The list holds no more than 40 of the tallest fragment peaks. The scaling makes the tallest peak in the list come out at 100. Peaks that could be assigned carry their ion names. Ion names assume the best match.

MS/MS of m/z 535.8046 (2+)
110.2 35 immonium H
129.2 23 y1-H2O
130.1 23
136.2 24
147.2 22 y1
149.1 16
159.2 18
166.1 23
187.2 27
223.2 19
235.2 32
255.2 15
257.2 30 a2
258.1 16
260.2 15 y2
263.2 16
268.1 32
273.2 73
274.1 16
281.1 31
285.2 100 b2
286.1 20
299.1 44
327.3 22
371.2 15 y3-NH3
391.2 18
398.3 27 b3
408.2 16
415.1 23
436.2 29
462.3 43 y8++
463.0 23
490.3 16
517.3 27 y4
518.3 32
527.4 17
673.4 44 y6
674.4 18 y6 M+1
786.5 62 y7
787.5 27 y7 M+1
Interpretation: FHLGVEQLK (99%)
PTMs: none
Molecular formula: C50H79N13O13
Intensity explained: 43%
Bond coverage: 6 of 8
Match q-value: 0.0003
Organism: Trypanosoma brucei
Precursor neutral mass: 1069.595 Da

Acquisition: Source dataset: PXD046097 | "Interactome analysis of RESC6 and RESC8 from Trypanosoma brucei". The material is from Trypanosoma brucei. The study asks how the organizer protein RESC14 shapes protein interactions within the RNA editing substrate binding complex in Trypanosoma brucei mitochondria. RESC6 and RESC8 were TurboID-tagged in a RESC14 RNAi background, biotinylated mitochondrial proteins were pulled down with streptavidin, and the parental 29-13 cells served as the negative control. Conditions of this sample: strain: procyclic form 29-13; material: mitochondrial extract; extract: streptavidin pulldown of biotinylated proteins; genotype: RESC6-TurboID, RESC14 RNAi. Digestion enzyme: trypsin. Mass spectrometer Orbitrap Fusion Lumos, fragmentation HCD. Fragments were measured at unit resolution, so match them within 0.5 m/z.